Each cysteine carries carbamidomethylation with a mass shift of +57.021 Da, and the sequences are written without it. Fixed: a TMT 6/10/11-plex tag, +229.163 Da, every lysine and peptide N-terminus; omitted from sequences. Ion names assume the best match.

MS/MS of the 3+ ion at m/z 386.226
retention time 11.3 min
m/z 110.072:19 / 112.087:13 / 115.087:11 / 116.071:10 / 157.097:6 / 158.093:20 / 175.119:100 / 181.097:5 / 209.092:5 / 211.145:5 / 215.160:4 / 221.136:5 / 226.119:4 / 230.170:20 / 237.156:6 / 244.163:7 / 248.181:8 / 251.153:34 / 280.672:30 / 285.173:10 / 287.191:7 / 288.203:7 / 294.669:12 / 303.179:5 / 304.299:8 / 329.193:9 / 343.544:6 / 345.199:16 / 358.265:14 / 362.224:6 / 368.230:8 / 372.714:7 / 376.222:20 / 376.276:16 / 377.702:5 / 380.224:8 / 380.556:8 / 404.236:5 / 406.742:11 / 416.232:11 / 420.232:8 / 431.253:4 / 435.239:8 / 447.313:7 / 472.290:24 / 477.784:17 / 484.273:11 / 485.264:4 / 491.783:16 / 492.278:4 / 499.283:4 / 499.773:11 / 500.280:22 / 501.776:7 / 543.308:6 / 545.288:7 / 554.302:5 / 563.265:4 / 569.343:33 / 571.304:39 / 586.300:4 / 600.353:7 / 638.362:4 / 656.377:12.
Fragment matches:
mz,ion
112.087,imm R-NH3
158.093,y(1)-NH3
175.119,y(1)
211.145,int. PL
230.170,whole tag
251.153,b(2)^2
285.173,y(5)^2
288.203,y(2)
294.669,b(3)^2
345.199,b(1)
368.230,y(3)-NH3
377.702,b(5)-H2O^2
380.224,p-H2O^3
380.556,p-NH3^3
406.742,y(7)^2
435.239,b(6)^2
472.290,y(4)
484.273,b(2)-NH3
491.783,b(7)^2
569.343,y(5)
571.304,b(3)-NH3
638.362,y(6)-H2O
656.377,y(6)
Likeliest peptide: DRSPSPLR
Certainty: confident
Cleavages seen: 6 of 7 | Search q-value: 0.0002 | From protein: Calcium-regulated heat stable protein 1 (Carhsp1, Q9WU49) | Position in protein: 28-35 | Protein's organism: Rattus norvegicus | Observed mass: 1155.656 Da | Order not fixed by the main ion series: S5-P6

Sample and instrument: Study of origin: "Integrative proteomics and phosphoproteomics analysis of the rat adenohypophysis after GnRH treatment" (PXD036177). This sample is of Rattus norvegicus origin. Sample conditions: material: adenohypophysis; multiplexed conditions: negative control and GnRH (gonadorelin) treated. For digestion, trypsin was used. Mass spectrometer Q Exactive HF, fragmentation HCD.